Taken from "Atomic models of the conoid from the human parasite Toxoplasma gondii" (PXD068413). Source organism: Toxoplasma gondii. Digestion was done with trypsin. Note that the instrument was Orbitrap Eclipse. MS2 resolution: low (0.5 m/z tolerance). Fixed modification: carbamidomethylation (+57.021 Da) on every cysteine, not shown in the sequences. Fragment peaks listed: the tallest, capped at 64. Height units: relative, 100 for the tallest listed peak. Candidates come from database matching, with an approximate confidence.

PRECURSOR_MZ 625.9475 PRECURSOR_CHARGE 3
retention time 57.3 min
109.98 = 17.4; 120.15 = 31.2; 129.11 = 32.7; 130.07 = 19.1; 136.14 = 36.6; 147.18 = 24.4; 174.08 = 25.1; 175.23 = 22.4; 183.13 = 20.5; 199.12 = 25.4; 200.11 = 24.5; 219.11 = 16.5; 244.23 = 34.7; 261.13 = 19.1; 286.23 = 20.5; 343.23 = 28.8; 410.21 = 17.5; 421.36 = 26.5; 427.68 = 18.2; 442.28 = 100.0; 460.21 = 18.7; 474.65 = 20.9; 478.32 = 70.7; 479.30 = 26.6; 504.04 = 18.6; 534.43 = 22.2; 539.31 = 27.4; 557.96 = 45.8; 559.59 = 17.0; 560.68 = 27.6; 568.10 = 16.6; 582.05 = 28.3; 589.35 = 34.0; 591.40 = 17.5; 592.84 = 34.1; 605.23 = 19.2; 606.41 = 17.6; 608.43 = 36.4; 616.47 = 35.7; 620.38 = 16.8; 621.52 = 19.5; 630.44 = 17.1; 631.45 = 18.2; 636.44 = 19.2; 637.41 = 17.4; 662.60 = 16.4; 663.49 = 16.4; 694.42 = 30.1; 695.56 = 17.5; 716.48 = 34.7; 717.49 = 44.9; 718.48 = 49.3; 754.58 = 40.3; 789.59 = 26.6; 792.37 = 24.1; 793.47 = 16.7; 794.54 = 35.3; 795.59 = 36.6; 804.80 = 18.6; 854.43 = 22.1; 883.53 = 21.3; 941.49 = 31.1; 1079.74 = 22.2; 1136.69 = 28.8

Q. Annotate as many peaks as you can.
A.
- immonium F, 120.15
- y1-H2O, 129.11
- immonium Y, 136.14
- y1, 147.18
- b2-NH3, 183.13
- b4-NH3, 442.28
- y4, 478.32
- y4 isotope, 479.30
- b5-NH3 or y5-H2O, 589.35
- precursor-H2O 3+, 620.38
- y6, 694.42
- y6 isotope, 695.56
- y13 2+, 789.59
- y7, 854.43
- y8, 941.49

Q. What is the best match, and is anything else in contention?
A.
* AQVCFLSESCSEPAYK (0.99)

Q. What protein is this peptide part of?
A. 40S ribosomal protein S12 (RPS12, A0A125YN63), residues 57 to 72.

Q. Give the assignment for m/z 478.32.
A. Peak at m/z 478.32, assigned y4: the last 4 residues (PAYK), charge 1+.

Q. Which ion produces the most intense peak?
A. m/z 442.28: b4-NH3, the first 4 residues (AQVC), charge 1+ after loss of ammonia.